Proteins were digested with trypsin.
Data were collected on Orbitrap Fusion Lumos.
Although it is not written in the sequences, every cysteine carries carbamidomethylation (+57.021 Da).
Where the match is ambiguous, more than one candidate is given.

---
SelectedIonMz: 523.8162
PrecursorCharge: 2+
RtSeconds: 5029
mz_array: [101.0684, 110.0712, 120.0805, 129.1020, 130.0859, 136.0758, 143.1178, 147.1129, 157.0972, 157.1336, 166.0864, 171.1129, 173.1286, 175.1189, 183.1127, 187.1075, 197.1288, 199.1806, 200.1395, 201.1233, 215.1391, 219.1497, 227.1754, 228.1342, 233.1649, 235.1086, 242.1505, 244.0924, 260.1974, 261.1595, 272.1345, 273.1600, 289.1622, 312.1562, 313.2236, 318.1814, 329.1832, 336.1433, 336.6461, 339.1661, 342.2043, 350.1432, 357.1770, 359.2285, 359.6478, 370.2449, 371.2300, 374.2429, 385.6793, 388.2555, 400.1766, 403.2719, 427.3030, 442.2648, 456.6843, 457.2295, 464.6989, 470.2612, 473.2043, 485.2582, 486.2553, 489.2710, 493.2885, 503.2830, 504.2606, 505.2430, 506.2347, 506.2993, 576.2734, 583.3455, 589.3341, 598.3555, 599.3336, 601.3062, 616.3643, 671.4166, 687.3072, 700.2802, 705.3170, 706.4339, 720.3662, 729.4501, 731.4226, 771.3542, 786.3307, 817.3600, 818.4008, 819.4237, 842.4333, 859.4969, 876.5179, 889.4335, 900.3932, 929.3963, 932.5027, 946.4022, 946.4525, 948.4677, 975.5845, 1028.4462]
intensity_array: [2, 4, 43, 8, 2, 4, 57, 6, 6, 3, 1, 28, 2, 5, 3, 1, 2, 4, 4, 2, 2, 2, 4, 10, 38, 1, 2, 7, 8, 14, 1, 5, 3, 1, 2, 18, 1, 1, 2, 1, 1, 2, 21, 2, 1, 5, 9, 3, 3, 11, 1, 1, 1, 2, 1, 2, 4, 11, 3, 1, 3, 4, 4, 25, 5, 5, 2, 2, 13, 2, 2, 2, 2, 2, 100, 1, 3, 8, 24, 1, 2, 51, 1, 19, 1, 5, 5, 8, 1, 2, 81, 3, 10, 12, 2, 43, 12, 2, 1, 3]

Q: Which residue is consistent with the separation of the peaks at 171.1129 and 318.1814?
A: Spacing 147.0685 -> phenylalanine (F), residue mass 147.0684.

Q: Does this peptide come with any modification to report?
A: No, none.

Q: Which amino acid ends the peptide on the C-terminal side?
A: Residue: lysine (K).

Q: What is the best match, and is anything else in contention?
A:
1. AVFIIDQLK, 99%

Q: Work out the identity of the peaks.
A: y1 (147.1129), y2 (260.1974), y3 (388.2555), y4 (503.2830), y5 (616.3643), y6 (729.4501), y7 (876.5179), y8 (975.5845), b2 (171.1129), b3 (318.1814), y1-18 (129.1020), y1-17 (130.0859), y3-18 (370.2449), y3-17 (371.2300), y4-17 (486.2553), y5-18 (598.3555), y7-17 (859.4969), a2 (143.1178), int II-28 (199.1806), int II (227.1754), int FI-28 (233.1649), int QL (242.1505), int DQ (244.0924), int FI (261.1595), int IID (342.2043), int IDQ (357.1770), int FII (374.2429), int IIDQ (470.2612), int FIID (489.2710), Imm-F (120.0805)

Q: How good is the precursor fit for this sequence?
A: Error +0.6 ppm vs. calculated m/z 523.8159.

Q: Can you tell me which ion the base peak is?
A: The ion at m/z 616.3643 is y5, corresponding to the last 5 residues (IDQLK), charge 1+.